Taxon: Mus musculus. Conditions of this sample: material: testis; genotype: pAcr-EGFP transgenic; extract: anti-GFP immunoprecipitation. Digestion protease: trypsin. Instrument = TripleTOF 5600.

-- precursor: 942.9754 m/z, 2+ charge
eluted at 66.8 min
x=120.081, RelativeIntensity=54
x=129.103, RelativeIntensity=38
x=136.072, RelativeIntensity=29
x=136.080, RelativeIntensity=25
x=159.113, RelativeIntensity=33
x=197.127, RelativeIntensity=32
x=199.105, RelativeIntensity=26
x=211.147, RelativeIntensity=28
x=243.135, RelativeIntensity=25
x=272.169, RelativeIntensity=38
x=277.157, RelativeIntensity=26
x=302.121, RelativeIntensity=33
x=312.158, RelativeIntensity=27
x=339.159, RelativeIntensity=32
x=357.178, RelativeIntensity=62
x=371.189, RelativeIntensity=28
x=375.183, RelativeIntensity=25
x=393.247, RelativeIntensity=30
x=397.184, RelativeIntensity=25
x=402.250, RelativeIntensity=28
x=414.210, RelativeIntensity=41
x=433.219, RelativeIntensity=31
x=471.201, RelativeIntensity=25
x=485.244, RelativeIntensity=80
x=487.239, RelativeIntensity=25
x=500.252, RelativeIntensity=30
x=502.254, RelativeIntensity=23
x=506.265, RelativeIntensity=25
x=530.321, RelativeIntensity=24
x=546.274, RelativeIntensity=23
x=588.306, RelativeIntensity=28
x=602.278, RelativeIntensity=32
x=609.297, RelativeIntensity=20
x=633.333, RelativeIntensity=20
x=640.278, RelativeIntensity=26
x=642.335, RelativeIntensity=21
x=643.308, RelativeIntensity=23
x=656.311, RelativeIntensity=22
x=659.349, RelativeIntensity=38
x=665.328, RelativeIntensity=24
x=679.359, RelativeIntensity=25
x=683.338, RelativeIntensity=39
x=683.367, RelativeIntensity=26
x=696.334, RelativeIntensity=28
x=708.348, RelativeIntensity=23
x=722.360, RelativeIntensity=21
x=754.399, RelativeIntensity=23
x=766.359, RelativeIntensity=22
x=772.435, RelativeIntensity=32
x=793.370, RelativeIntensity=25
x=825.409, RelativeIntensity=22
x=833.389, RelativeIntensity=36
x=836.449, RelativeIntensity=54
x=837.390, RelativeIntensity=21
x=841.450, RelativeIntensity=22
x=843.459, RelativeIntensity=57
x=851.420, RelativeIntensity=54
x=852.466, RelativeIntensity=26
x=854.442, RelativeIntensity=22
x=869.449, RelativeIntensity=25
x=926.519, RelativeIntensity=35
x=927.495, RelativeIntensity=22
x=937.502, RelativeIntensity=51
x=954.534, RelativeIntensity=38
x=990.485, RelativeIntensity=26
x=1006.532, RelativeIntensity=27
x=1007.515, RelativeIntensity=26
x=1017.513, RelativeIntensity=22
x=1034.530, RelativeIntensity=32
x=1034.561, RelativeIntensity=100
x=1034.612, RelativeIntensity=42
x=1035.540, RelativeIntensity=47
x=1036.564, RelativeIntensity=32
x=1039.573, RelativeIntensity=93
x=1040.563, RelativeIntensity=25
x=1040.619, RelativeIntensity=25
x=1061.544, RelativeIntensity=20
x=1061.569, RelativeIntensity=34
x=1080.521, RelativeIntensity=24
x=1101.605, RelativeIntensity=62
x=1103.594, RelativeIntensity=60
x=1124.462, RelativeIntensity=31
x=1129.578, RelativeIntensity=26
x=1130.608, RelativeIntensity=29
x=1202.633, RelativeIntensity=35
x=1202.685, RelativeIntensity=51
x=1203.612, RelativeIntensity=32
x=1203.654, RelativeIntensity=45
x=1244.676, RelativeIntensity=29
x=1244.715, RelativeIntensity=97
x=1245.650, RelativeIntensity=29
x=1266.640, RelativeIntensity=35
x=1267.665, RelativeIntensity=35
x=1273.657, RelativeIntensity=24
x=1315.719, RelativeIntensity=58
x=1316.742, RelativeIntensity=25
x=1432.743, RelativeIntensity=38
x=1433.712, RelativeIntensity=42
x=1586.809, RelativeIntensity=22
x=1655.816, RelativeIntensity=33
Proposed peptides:
1) SVSTMLYLM(+15.99)ALQELNR 90%
Chemical formula: C81H137N21O26S2
Calculated monoisotopic mass: 1883.9485 Da
Precursor error: -6.5 ppm
Bonds covered: 8 of 15
Taxon: Mus musculus
Precursor neutral mass: 1883.936 Da
Order taken from the database: S1-T4, M5-L6, Q12-E13, L14-R16
Ions assigned:
402.250	y3
659.349	y5
772.435	y6
843.459	y7
990.485	y8
1103.594	y9
1266.640	y10
375.183	b4
487.239	y8-17^2
357.178	b4-18
159.113	a2